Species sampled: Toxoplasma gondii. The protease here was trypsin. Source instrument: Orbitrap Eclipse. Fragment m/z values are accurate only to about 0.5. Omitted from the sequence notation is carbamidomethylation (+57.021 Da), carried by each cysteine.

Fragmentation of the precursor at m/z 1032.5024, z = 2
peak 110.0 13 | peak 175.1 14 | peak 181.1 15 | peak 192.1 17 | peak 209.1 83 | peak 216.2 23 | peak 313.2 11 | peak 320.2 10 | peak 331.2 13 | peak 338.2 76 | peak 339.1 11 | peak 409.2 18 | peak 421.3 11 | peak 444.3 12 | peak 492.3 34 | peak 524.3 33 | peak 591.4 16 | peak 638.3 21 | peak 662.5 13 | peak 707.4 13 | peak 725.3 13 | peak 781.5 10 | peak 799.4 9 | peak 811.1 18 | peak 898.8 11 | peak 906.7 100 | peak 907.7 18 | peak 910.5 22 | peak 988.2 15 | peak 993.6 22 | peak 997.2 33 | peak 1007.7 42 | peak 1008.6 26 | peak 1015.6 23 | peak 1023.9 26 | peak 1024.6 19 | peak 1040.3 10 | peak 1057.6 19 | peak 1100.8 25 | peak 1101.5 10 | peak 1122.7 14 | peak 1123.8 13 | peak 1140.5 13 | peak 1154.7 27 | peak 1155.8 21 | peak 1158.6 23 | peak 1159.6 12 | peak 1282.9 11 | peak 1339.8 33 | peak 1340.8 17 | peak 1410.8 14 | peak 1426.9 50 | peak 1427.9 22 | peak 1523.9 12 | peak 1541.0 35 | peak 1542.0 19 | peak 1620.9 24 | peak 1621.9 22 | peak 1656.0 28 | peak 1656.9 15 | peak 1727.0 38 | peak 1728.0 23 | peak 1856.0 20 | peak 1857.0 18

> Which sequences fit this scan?
- AHEADNSGQFTPFAVAVFR (99%)

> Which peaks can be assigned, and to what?
  906.7 y8
  209.1 b2
  338.2 b3
  1426.9 y13
  1007.7 y9
  1727.0 y16
  1541.0 y14
  492.3 y4
  524.3 b5
  997.2 y18++
  1339.8 y12
  1656.0 y15
  1154.7 y10
  1008.6 y9 isotope
  1728.0 y16 isotope
  1158.6 b11
  1427.9 y13 isotope
  910.5 b9
  1155.8 y10 isotope
  638.3 b6
  1856.0 y17
  1542.0 y14 isotope
  1057.6 b10
  1857.0 y17 isotope
  907.7 y8 isotope
  409.2 b4
  1340.8 y12 isotope
  591.4 y5
  181.1 a2
  1656.9 y15 isotope
  988.2 y18-H2O++
  175.1 y1
  707.4 b7-H2O
  725.3 b7
  1140.5 b11-H2O
  662.5 y6
  1523.9 y14-NH3
  1159.6 b11 isotope
  1282.9 y11
  421.3 y3
  320.2 b3-H2O

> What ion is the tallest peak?
The ion y8 accounts for m/z 906.7: the last 8 residues (PFAVAVFR), charge 1+.

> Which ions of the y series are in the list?
y1, y3, y4, y5, y6, y8, y9, y10, y11, y12, y13, y14, y15, y16, y17 and y18.

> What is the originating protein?
Uncharacterized protein (TGME49_246720, A0A125YIW9), residues 355 to 373.

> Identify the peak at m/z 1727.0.
Peak m/z 1727.0 -> y16: the last 16 residues (ADNSGQFTPFAVAVFR), charge 1+.